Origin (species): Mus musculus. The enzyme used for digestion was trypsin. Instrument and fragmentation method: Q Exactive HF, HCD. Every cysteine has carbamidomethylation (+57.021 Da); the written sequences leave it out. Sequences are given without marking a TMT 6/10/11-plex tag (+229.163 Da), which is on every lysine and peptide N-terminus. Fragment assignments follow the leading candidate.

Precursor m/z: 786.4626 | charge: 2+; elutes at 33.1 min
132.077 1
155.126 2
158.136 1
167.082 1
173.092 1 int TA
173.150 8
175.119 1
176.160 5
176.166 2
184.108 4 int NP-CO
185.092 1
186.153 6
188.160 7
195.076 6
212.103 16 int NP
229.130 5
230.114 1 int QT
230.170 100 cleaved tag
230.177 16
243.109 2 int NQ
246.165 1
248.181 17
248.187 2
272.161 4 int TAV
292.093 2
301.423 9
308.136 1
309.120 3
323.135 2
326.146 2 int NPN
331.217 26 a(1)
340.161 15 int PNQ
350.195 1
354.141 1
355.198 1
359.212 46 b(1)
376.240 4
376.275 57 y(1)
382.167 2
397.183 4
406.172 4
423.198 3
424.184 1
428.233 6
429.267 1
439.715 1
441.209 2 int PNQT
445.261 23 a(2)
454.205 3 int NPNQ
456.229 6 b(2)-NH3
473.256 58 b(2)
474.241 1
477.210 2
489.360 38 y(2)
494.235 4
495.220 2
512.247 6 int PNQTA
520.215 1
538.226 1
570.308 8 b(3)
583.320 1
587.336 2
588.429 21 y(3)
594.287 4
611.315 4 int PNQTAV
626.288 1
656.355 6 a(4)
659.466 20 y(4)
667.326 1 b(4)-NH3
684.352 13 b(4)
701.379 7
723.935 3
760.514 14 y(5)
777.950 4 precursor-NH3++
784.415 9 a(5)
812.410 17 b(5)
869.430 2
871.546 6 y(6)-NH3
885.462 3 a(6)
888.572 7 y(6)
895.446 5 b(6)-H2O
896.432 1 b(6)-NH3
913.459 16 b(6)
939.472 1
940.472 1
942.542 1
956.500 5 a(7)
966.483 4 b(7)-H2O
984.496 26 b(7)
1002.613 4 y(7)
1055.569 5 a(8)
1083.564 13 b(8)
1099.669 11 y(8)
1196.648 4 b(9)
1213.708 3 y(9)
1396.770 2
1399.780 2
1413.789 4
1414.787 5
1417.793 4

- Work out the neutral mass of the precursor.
  Evaluating 2 × (m/z − 1.00728) gives 1570.911 Da.

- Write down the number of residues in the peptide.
  The peptide is 10 residues long.

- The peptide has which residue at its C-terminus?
  It is lysine (K).

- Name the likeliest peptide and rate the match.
  ENPNQTAVIK [very strong, 99%]

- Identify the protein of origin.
  Metabotropic glutamate receptor 5 (Grm5, Q3UVX5), residues 940 to 949.

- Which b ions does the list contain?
  b1, b2, b3, b4, b5, b6, b7, b8 and b9.

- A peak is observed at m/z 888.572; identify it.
  m/z 888.572 is due to y(6), that is, the last 6 residues (QTAVIK), charge 1+.